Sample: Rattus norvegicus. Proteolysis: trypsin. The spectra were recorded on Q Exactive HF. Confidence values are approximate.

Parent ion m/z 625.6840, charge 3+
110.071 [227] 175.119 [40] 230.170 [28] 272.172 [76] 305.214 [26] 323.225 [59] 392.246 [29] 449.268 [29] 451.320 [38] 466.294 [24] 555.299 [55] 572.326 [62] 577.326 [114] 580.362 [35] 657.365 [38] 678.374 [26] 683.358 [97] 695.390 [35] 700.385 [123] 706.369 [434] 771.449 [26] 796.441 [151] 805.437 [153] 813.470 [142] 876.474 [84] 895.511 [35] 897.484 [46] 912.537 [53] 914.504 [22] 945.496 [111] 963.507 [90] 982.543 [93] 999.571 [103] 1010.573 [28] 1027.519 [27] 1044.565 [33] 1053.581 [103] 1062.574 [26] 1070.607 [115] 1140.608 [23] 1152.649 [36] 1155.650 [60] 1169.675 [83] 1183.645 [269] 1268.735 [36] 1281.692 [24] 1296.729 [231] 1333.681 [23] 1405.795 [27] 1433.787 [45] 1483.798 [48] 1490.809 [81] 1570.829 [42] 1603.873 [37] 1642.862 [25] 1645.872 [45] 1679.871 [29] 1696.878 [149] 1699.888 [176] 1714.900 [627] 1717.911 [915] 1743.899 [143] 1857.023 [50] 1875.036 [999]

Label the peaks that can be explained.
175.119 is y1 +R, 272.172 is y2 +P, 572.326 is y5 +SGR, 700.385 is y6 +Q, 813.470 is y7 +I, 912.537 is y8 +V, 999.571 is y9 +S, 1070.607 is y10 +A, 1169.675 is y11 +V, 1483.798 is y14 +GQE, 392.246 is b1 +[+304.2071]-S, 449.268 is b2 +G, 577.326 is b3 +Q, 706.369 is b4 +E, 805.437 is b5 +V, 876.474 is b6 +A, 963.507 is b7 +S, 1062.574 is b8 +V, 1603.873 is b13, 555.299 is y5-NH3, 683.358 is y6-NH3, 796.441 is y7-NH3, 895.511 is y8-NH3, 982.543 is y9-NH3, 1053.581 is y10-NH3, 1152.649 is y11-NH3, 1281.692 is y12-NH3, 945.496 is b7-H2O, 1044.565 is b8-H2O, 678.374 is a4, 1875.036 is parent, 305.214 is cleaved tag

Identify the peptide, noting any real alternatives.
1. [+304.2071]-SGQEVASVIQSGRPR, 0.99

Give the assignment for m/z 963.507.
The identity of the m/z 963.507 peak is b7: the first 7 residues (SGQEVAS), charge 1+.

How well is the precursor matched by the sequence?
Calculated m/z 625.6838 implies an error of +0.4 ppm.

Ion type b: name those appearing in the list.
b1, b2, b3, b4, b5, b6, b7, b8 and b13.